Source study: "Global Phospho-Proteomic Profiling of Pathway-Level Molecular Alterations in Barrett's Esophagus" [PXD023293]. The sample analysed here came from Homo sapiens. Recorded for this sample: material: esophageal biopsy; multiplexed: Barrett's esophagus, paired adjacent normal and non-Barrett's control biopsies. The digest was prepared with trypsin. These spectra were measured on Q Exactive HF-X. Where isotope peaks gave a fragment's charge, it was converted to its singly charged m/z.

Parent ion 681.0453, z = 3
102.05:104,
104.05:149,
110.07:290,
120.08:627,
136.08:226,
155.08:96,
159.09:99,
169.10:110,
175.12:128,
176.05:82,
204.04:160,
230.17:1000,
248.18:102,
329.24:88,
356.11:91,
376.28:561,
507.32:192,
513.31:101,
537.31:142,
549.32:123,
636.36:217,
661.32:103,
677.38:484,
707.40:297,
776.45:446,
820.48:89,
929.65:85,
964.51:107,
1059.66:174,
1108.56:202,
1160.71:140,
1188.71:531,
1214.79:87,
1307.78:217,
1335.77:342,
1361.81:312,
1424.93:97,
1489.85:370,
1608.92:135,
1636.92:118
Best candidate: [+229.1629]-YGVQVMGSGLLAEMK[+229.1629] - 0.99
Molecular formula: C85[13C]8H155N19[15N]2O25S2; Calculated mass: 2040.1153 Da; Error: -0.6 ppm; Matched intensity: 47%; Cleavages seen: 10 of 14
What each peak is: 230.17 = intact tag | 376.28 = y1 | 677.38 = b4 | 776.45 = b5 | 707.40 = y4 | 136.08 = imm(Y) | 636.36 = y3 | 1108.56 = b9 | 507.32 = y2 | 104.05 = imm(M) | 549.32 = b3 | 964.51 = b7 | 102.05 = imm(E) | 820.48 = y5